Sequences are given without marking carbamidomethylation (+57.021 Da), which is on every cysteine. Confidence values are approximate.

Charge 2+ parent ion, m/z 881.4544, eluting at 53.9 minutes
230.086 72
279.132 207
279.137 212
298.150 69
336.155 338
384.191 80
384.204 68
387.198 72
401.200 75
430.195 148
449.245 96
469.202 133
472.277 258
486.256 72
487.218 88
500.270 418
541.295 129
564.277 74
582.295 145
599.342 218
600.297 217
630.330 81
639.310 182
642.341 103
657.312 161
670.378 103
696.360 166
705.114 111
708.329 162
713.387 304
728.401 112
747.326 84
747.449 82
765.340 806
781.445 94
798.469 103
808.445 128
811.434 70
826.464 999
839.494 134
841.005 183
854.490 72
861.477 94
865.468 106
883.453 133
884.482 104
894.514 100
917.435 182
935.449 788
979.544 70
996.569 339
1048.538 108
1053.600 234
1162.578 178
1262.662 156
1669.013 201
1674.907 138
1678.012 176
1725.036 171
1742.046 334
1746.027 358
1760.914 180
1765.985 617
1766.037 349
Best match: AVSGLDVLADIGSDVALM[Oxidation]
Reliability: tentative, 40%
Not ruled out: something else (tentative, 60%)
Peak annotations: b9 at 826.46 | y5-CH4SO at 500.27 | y2 at 279.14 | y7 at 708.33 | b9-H2O at 808.45 | b7 at 642.34 | a9 at 798.47 | y4 at 449.25 | y5 at 564.28

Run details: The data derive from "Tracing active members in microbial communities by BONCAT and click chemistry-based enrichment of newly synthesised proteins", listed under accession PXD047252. The study's record names Saccharomyces cerevisiae and Escherichia coli str. K-12 substr. W3110. Digestion enzyme: trypsin. For these measurements the instrument was Bruker Daltonics timsTOF series.